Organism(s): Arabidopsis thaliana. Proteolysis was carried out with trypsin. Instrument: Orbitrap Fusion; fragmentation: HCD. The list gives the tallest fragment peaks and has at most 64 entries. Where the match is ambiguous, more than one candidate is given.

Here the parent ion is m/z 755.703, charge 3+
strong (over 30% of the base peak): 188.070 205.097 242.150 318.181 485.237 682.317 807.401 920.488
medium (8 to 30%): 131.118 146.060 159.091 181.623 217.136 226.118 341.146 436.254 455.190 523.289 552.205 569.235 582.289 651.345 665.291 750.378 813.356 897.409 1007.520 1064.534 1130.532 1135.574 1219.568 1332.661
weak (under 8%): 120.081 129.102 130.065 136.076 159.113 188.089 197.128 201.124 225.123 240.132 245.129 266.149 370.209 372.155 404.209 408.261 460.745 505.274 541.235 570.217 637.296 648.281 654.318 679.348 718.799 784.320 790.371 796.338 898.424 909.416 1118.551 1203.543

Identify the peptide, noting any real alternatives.
LQQDPPAGISGAPQDNNIMLW [confident, 99%]

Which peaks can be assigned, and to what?
205.097 [y1], 318.181 [y2], 1130.532 [y9], 242.150 [b2], 370.209 [b3], 485.237 [b4], 582.289 [b5], 679.348 [b6], 750.378 [b7], 807.401 [b8], 920.488 [b9], 1007.520 [b10], 1064.534 [b11], 1135.574 [b12], 225.123 [b2-NH3], 790.371 [b8-NH3], 1118.551 [b12-NH3], 651.345 [a6], 201.124 [internal IS], 226.118 [internal PQ], 266.149 [internal PPA], 341.146 [internal QDP], 436.254 [internal PPAGI], 455.190 [internal PQDN], 523.289 [internal PPAGIS], 569.235 [internal PQDNN], 682.317 [internal PQDNNI], 159.091 [immonium W]

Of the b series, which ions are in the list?
b2, b3, b4, b5, b6, b7, b8, b9, b10, b11 and b12.

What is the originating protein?
Ubiquitin-conjugating enzyme E2 2 (UBC2, P42745), residues 16 to 36 (shared; other genes: 1).

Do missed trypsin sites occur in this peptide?
None were missed.